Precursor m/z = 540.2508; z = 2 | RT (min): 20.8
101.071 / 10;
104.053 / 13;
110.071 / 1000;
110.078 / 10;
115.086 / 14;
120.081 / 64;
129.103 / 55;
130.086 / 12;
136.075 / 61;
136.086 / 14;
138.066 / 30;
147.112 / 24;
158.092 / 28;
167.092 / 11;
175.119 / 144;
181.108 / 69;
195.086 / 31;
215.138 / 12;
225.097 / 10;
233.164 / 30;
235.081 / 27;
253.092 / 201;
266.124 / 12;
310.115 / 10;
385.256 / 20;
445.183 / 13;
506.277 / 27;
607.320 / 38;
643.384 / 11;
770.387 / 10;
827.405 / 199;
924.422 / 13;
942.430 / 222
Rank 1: HDGYTSLMR - 99%
Theoretical neutral mass: 1078.4866 Da
Backbone bonds with an ion: 6 of 8
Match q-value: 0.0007
Source protein: glycine--tRNA ligase (PCOR1329_LOCUS71304, A0ABN9WWQ2)
Protein positions: 354-362
Order not shown by the fragments: S6-M8
What each peak is: 104.053 is immonium M, 110.071 is immonium H, 136.075 is immonium Y, 158.092 is y1-17, 175.119 is y1, 225.097 is a2, 235.081 is b2-18, 253.092 is b2, 310.115 is b3, 506.277 is y4, 607.320 is y5, 770.387 is y6, 827.405 is y7, 924.422 is y8-18, 942.430 is y8

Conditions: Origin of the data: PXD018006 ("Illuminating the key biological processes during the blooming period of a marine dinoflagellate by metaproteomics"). The specimen is from Prorocentrum donghaiense. Experimental condition: material: cells (field phytoplankton); setting: coastal sea, dinoflagellate bloom area; extract: tryptic peptides, high-pH reversed-phase fraction. Digestion enzyme: trypsin. Data were collected with HCD fragmentation on Q Exactive HF.